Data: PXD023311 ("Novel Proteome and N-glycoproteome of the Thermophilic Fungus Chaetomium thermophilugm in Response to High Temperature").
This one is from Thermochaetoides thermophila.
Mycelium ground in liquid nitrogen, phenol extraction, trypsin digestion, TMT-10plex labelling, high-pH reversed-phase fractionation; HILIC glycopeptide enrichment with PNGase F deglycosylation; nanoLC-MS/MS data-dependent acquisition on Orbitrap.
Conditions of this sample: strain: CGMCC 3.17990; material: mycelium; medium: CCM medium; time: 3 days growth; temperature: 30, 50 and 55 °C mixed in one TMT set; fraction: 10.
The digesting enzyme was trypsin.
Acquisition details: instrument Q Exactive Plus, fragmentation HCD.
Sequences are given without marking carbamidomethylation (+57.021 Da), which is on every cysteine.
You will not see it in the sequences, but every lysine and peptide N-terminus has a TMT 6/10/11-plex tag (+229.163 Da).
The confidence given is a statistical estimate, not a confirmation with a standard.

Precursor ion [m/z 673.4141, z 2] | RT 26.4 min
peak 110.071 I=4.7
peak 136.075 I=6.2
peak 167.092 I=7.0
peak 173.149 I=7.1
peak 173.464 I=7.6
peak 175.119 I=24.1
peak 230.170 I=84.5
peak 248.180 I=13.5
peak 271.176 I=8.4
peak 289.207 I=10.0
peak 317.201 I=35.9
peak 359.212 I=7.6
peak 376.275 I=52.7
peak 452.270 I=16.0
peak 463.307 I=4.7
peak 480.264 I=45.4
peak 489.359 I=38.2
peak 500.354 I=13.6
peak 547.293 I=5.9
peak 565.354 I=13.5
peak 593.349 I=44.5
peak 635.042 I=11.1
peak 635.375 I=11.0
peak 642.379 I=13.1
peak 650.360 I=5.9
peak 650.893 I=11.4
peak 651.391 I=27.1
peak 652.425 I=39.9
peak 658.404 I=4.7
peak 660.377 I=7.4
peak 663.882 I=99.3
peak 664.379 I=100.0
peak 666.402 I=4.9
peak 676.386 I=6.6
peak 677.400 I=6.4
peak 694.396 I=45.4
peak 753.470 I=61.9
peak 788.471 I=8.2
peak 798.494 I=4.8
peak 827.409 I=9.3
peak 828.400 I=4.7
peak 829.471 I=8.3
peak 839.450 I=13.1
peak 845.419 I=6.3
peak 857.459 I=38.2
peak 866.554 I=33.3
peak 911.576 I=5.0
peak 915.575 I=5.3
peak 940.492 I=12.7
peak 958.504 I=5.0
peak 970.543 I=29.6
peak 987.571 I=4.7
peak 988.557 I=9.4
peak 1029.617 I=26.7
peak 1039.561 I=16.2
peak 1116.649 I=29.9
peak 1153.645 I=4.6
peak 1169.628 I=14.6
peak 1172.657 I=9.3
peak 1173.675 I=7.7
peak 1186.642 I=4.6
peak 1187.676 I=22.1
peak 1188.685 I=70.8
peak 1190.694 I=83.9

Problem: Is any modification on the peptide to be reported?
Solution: No.

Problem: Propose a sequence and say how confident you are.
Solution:
1. SYLTYLK, probability 90%

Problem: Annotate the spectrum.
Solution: 376.275 -> y(1); 489.359 -> y(2); 652.425 -> y(3); 753.470 -> y(4); 866.554 -> y(5); 1029.617 -> y(6); 317.201 -> b(1); 480.264 -> b(2); 593.349 -> b(3); 694.396 -> b(4); 857.459 -> b(5); 970.543 -> b(6); 676.386 -> b(4)-H2O; 839.450 -> b(5)-H2O; 289.207 -> a(1); 452.270 -> a(2); 565.354 -> a(3); 666.402 -> a(4); 136.075 -> imm(Y); 230.170 -> cleaved tag

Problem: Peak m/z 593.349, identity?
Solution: The ion at m/z 593.349 is b(3), corresponding to the first 3 residues (SYL), charge 1+.

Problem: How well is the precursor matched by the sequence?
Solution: The mass error is +5.8 ppm, as the calculated m/z is 673.4102.